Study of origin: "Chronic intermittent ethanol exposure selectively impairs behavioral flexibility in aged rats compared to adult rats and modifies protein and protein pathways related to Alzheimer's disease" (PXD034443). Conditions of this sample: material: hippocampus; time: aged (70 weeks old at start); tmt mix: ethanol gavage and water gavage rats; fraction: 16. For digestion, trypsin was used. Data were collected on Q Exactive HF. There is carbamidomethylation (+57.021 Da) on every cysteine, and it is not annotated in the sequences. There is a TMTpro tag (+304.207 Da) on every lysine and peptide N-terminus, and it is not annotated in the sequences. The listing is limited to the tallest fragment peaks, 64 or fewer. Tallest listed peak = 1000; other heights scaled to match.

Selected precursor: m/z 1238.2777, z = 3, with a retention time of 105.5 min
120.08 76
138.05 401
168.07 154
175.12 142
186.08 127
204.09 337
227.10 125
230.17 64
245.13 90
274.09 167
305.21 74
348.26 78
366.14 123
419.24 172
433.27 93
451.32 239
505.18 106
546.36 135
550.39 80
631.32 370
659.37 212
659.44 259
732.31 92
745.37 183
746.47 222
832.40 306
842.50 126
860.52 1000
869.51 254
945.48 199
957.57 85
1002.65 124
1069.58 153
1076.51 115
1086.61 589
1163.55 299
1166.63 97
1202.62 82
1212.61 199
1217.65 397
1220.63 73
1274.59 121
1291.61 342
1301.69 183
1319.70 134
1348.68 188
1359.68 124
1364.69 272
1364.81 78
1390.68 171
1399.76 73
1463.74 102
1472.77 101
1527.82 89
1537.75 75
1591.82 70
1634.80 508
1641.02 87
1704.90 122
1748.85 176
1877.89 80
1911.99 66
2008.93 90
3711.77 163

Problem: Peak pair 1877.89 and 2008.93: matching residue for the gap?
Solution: For a gap of 131.04, the match is methionine (M), with residue mass 131.04.

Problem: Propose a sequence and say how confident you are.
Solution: QLLSNPEMM(ox)VQIMENPFVQSMLSNPDLMR
Match probability: 98%

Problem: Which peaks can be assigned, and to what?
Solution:
m/z 860.52: b5+
m/z 1086.61: b7+
m/z 1634.80: y14+
m/z 1217.65: b8+
m/z 631.32: y5+
m/z 1291.61: y11+
m/z 832.40: y7+
m/z 1163.55: y10+
m/z 1364.69: b9+
m/z 659.44: b3+
m/z 746.47: b4+
m/z 945.48: y8+
m/z 745.37: y6+
m/z 1748.85: y15+
m/z 419.24: y3+
m/z 1390.68: y12+
m/z 1069.58: b7-NH3+
m/z 175.12: y1+
m/z 546.36: b2+
m/z 842.50: b5-H2O+
m/z 227.10: int PE
m/z 1704.90: b12+
m/z 1274.59: y11-NH3+
m/z 1076.51: y9+
m/z 505.18: int PEMM(ox)
m/z 433.27: b1+
m/z 732.31: int PEMM(ox)VQ
m/z 245.13: int PF
m/z 2008.93: y17+
m/z 1527.82: b11-CH4SO+
m/z 957.57: b6+
m/z 1877.89: y16+
m/z 120.08: immonium F
m/z 1537.75: y13+
m/z 305.21: tag ion
m/z 1399.76: b10-CH4SO+
m/z 1591.82: b11+

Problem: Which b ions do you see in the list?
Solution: b1, b2, b3, b4, b5, b6, b7, b8, b9, b11 and b12.